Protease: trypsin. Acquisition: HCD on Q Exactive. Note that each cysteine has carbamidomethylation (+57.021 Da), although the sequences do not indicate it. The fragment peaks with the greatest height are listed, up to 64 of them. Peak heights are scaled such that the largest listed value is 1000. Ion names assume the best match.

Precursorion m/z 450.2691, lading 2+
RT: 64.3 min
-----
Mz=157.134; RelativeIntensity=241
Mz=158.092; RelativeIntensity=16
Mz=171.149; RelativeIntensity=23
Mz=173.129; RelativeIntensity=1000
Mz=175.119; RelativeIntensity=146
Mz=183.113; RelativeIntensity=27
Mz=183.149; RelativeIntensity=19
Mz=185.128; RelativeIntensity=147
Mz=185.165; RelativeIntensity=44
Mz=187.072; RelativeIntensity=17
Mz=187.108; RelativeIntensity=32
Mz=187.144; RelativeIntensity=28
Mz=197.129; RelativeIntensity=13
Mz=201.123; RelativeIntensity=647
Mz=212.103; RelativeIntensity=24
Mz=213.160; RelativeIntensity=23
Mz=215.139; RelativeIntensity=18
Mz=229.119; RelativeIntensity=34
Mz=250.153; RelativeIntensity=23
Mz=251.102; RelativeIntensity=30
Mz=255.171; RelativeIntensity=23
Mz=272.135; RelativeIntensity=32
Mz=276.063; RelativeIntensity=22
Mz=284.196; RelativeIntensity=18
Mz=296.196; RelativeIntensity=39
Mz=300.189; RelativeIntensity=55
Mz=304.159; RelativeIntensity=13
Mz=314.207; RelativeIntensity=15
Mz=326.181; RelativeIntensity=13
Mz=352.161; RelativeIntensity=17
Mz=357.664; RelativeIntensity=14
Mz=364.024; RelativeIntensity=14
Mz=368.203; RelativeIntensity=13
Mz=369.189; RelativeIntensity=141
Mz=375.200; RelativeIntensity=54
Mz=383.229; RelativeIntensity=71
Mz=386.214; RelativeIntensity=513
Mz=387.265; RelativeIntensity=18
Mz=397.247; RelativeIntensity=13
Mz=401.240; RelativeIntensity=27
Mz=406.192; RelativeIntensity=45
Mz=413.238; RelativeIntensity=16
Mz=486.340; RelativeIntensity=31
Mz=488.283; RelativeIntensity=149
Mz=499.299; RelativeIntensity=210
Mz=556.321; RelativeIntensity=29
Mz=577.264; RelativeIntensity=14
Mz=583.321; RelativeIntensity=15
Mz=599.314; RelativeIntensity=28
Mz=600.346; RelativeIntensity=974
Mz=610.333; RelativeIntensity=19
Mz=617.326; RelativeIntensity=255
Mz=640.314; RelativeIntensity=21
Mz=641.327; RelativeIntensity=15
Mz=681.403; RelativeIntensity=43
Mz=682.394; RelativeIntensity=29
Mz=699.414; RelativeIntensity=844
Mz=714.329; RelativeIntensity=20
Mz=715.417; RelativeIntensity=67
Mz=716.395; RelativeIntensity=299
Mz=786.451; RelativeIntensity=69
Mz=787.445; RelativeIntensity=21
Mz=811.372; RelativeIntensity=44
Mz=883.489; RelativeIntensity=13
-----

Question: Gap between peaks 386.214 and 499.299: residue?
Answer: Measured gap 113.085 versus residue mass 113.084: a match to leucine or isoleucine (L/I).

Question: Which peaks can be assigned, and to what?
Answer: 158.092 (y1-NH3+) | 173.129 (a2+) | 175.119 (y1+) | 183.113 (b2-H2O+) | 185.165 (internal LV-CO) | 187.144 (internal TI-CO) | 197.129 (internal TI-H2O) | 201.123 (b2+) | 212.103 (internal PN) | 213.160 (internal LV) | 215.139 (internal TI) | 250.153 (y4++) | 272.135 (y2-NH3+) | 296.196 (internal LVT-H2O) | 300.189 (b3+) | 314.207 (internal LVT) | 368.203 (y3-H2O+) | 369.189 (y3-NH3+) | 383.229 (b4-H2O+) | 386.214 (y3+) | 401.240 (b4+) | 499.299 (y4+) | 583.321 (y5-NH3+) | 600.346 (y5+) | 681.403 (y6-H2O+) | 682.394 (y6-NH3+) | 699.414 (y6+)

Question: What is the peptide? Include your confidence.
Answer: SLVTIPNR [firm]
Likely co-fragmented peptide: ALVELAER (2+), giving 185.128 (b2+) | 284.196 (b3+) | 304.159 (y2+) | 375.200 (y3+) | 413.238 (b4+) | 488.283 (y4+) | 617.326 (y5+) | 716.395 (y6+)